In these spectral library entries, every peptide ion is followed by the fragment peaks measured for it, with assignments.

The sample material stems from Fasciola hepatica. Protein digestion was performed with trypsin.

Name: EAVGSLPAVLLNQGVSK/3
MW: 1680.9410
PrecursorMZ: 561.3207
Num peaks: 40
234.142 17 y2
254.150 11
268.162 11
282.145 24 b3-H2O
381.251 11 internal LPAV
390.237 23 y4
449.184 16
479.218 14
521.264 33
525.298 14
539.281 23 b6-H2O
557.270 15
557.307 18
563.340 18 y11++
615.310 18 y6-NH3
632.336 100 y6
632.363 15
638.392 13
670.320 16
707.379 20 b8-H2O
725.357 13
725.411 16
745.418 97 y7
745.450 31
746.406 22
769.376 32
806.450 27 b9-H2O
824.449 16 b9
841.486 11 y8-NH3
858.485 20
858.514 38 y8
859.498 33
860.475 16
937.539 20 b10
957.584 20 y9
969.464 35
1028.606 20 y10
1098.606 11
1125.660 12 y11
2223.178 20
Chance of being right: 0.99

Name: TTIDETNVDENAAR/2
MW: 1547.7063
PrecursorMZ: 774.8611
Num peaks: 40
129.101 21
175.114 19
203.096 15
246.161 12
298.181 43 b3-H2O
317.193 15 y3
431.236 29 y4
542.242 25 b5-H2O
560.258 21 b5
560.279 30 y5
625.289 12
643.288 14 b6-H2O
673.814 21 y12++
675.300 100 y6
675.321 48
757.328 27 b7-H2O
757.853 12
765.862 17 p-H2O++
856.392 17 b8-H2O
874.411 35 b8
888.399 59
888.428 23 y8
888.451 14
889.427 34
989.441 59 b9
989.468 56 y9
989.511 15
1118.502 53 b10
1118.550 22
1215.490 24 b11-NH3
1216.536 19
1233.503 54
1233.547 74 y11
1233.578 41
1233.598 14
1346.587 31
1346.641 14 y12
1531.681 22
1547.775 38
1548.738 75
Chance of being right: 0.99

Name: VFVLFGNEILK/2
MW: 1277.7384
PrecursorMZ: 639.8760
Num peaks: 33
120.082 36 imm F
129.104 13
219.147 45 a2
247.142 82 b2
247.155 22
260.190 9
302.126 9
309.119 9
346.211 55 b3
386.223 9
414.254 9
427.164 9
431.310 27
459.295 35 b4
515.358 9
555.539 9
561.271 9
606.366 19 b5
673.384 50 y6
674.396 13
743.371 10
820.411 18
820.465 100 y7
862.419 9
896.427 9
913.448 9
933.539 95 y8
933.566 27
986.528 9
1019.547 9 b9
1032.598 91 y9
1032.651 19
1179.715 9
Chance of being right: 0.99

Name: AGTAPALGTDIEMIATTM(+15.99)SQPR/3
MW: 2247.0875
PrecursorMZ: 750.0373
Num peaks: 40
212.105 14 b3-H2O
255.145 14 y2-NH3
272.172 52 y2
283.141 28 b4-H2O
301.150 14 b4
400.226 11 y3
487.260 31 y4
555.271 13
564.310 13 b7-H2O
582.325 15 b7
634.283 16
634.302 22 y5
671.337 19
735.337 26 y6
735.359 30
772.396 31 y7-CH4SO
797.414 11
836.394 88 y7
837.419 12 b10-H2O
843.407 13
843.438 41 y8-CH4SO
889.420 13 y8-H2O
907.407 37
907.432 100 y8
907.459 16
928.450 13
974.481 26 y18++
1020.494 11
1020.533 26 y9
1041.531 10
1079.557 10 b12-H2O
1097.547 70 b12
1097.583 10
1098.564 11
1210.552 12
1210.594 24 b13-H2O
1228.580 80 b13
1228.620 24
1412.718 16 b15
1929.930 27 y18-H2O
Chance of being right: 0.99